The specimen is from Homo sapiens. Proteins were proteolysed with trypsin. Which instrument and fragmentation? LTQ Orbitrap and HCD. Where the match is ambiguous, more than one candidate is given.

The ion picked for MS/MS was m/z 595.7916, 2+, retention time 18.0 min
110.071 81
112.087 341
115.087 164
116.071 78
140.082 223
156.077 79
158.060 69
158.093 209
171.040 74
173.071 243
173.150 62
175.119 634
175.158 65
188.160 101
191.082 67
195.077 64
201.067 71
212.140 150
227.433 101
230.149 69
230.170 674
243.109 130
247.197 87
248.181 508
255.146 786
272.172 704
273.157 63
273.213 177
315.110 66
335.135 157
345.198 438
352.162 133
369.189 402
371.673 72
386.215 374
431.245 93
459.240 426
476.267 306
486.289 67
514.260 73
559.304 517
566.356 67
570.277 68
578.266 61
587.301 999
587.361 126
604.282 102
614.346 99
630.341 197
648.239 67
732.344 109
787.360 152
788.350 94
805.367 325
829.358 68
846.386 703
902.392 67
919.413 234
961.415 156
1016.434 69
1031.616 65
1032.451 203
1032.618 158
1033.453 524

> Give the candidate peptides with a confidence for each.
[TMT6plex]-DNQW[Dioxidation]NPR
Assignment confidence: strong, 90%

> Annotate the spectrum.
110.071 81 ?
112.087 341 imm(R-NH3)
115.087 164 ?
116.071 78 ?
140.082 223 ?
156.077 79 ?
158.060 69 ?
158.093 209 y1-NH3
171.040 74 ?
173.071 243 ?
173.150 62 ?
175.119 634 y1
175.158 65 ?
188.160 101 ?
191.082 67 ?
195.077 64 ?
201.067 71 ?
212.140 150 ?
227.433 101 ?
230.149 69 ?
230.170 674 whole tag
243.109 130 internal NQ
247.197 87 ?
248.181 508 ?
255.146 786 y2-NH3
272.172 704 y2
273.157 63 ?
273.213 177 ?
315.110 66 ?
335.135 157 ?
345.198 438 b1
352.162 133 ?
369.189 402 y3-NH3
371.673 72 ?
386.215 374 y3
431.245 93 a2
459.240 426 b2
476.267 306 ?
486.289 67 ?
514.260 73 ?
559.304 517 a3
566.356 67 ?
570.277 68 b3-NH3
578.266 61 ?
587.301 999 b3
587.361 126 ?
604.282 102 y4
614.346 99 ?
630.341 197 ?
648.239 67 ?
732.344 109 y5
787.360 152 b4-H2O
788.350 94 ?
805.367 325 b4
829.358 68 y6-NH3
846.386 703 y6
902.392 67 b5-NH3
919.413 234 b5
961.415 156 ?
1016.434 69 ?
1031.616 65 ?
1032.451 203 ?
1032.618 158 ?
1033.453 524 ?

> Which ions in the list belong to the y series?
y1, y2, y3, y4, y5 and y6.

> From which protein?
Protein PRRC2C (PRRC2C, Q9Y520), residues 1372 to 1378.